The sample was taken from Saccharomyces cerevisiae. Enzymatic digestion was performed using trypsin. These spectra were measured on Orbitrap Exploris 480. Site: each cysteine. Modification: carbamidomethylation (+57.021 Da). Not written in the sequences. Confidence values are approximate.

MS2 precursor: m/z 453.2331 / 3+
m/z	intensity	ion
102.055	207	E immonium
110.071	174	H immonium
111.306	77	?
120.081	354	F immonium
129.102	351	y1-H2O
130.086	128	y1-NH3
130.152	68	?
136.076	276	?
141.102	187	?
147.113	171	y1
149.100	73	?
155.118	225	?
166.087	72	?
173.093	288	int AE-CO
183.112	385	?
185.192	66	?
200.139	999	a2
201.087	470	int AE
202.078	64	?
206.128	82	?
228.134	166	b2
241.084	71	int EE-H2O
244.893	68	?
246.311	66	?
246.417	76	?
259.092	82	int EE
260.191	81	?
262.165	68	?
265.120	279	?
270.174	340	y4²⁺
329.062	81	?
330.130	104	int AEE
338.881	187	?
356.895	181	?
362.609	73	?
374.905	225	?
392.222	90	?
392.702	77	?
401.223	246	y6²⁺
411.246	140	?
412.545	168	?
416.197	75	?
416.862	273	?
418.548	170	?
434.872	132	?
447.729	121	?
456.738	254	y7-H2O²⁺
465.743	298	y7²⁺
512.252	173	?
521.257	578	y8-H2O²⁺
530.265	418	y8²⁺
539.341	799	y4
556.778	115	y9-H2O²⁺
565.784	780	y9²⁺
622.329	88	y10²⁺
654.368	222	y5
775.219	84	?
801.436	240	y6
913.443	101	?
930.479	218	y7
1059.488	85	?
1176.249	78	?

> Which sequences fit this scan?
NLAEEFDHRVK - 99%

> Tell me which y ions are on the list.
y1, y4, y5, y6, y7, y8, y9 and y10.

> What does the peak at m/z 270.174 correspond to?
Ion: y4²⁺. m/z: 270.174. Corresponds to the last 4 residues (HRVK), charge 2+.